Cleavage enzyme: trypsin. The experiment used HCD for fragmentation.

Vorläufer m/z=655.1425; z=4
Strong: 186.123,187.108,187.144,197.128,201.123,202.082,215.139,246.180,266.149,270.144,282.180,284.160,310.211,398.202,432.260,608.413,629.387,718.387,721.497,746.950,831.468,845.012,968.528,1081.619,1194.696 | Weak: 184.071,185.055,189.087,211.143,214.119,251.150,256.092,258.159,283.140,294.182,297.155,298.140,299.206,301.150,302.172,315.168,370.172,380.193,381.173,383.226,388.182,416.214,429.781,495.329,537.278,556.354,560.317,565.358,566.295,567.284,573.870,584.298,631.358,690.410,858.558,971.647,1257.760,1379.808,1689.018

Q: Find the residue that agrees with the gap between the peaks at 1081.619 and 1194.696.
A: The gap amounts to 113.077; the matching residue is leucine or isoleucine (L/I) at residue mass 113.084.

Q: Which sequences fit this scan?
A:
  ITSVNSLTLPVLK(+57.02)LLHLSAQWVK 0.90

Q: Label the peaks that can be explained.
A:
184.071 internal NS-H2O
186.123 internal VN-CO
187.108 internal SV
187.144 a2
189.087 internal TS
197.128 b2-H2O
201.123 internal SL
202.082 internal NS
211.143 internal LP
214.119 internal VN
215.139 b2
246.180 y2
251.150 internal LH
283.140 internal SVN-H2O
284.160 b3-H2O
297.155 internal NSL-H2O
299.206 internal LK(+57.02)
301.150 internal SVN
302.172 b3
310.211 internal LPV
315.168 internal NSL
383.226 b4-H2O
388.182 internal SVNS
416.214 internal NSLT
432.260 y3
495.329 internal PVLK(+57.02)
560.317 y4
584.298 b6-H2O
608.413 internal PVLK(+57.02)L
631.358 y5
690.410 y11^2+
718.387 y6
721.497 internal PVLK(+57.02)LL
746.950 y12^2+
831.468 y7
845.012 y14^2+
968.528 y8
1081.619 y9
1194.696 y10
1379.808 y11
1689.018 y14

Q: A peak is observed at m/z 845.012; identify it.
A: The ion y14^2+ gives the peak at m/z 845.012; it corresponds to the last 14 residues (PVLKLLHLSAQWVK), charge 2+.

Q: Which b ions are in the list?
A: b2 and b3.